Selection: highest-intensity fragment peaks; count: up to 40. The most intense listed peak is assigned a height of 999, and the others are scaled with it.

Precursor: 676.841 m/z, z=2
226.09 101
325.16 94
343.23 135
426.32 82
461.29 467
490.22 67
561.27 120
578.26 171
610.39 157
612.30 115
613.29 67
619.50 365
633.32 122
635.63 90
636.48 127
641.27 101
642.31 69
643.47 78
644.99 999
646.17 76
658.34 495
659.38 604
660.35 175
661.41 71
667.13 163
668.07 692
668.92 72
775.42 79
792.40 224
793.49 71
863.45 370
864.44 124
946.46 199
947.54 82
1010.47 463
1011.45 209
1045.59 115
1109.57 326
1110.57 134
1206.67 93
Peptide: DKVM[+15.9949]AITSNTEK (99%)
Calculated monoisotopic mass: 1351.6653 Da
Bonds covered: 7 of 11
Fragment annotation:
mz,ion
668.07,precursor-H2O++
1010.47,y9
863.45,y8
619.50,y11++
1109.57,y10
792.40,y7
1011.45,y9 M+1
578.26,y5
610.39,y11-H2O++
343.23,b3
1110.57,y10 M+1
864.44,y8 M+1
561.27,b5
226.09,b2-H2O
325.16,b3-H2O
1206.67,b11
793.49,y7 M+1
490.22,b4

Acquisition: Origin (species): Clostridioides difficile 630. The study establishes 15N metabolic labeling for relative protein quantification in Clostridioides difficile 630Δerm. Cytosolic proteomes of cells grown in complex medium (BHI) and two minimal media (CDMM, CDCM), harvested in late exponential and early stationary phase in biological triplicates, were spiked with a 15N-labelled heavy standard and compared with label-free quantification (NSAF, LFQ). Enzyme used for proteolysis: trypsin. Acquisition: CID on LTQ Orbitrap Velos. The fragment scans are low resolution (about ±0.5 m/z).